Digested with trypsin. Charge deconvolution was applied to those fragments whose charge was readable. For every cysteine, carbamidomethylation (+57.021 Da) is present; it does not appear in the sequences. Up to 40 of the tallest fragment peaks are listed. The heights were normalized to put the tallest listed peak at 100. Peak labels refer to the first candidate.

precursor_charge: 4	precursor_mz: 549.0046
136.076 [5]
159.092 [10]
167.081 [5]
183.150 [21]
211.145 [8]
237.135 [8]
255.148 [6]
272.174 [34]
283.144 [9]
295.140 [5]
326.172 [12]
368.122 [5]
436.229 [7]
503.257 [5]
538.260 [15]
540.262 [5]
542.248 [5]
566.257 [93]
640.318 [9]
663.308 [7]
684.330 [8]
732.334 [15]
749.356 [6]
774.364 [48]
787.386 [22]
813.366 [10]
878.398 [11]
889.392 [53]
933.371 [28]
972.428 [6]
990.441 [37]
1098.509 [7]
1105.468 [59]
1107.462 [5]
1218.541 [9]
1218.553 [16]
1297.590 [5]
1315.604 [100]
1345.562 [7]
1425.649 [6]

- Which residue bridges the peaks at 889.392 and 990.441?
  A gap of 101.049 fits threonine (T), residue mass 101.048.

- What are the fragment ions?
  436.229 y3 +NFR, 774.364 y7, 889.392 y8 +N[Deamidated], 990.441 y9 +T, 1105.468 y10 +D, 1218.553 y11 +L, 1315.604 y12 +P, 237.135 b2 +VH, 566.257 b5 +DDV, 663.308 b6 +P, 878.398 b8 +SQ, 972.428 y9-18, 1297.590 y12-18, 1425.649 y13-18, 732.334 b7-18, 538.260 a5, 183.150 internal PL-28, 211.145 internal PL, 326.172 internal PLD, 368.122 internal HDD, 542.248 internal PLDTN[Deamidated]

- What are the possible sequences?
  VHDDVPSQPLDTN[Deamidated]GGSHNFR (0.99)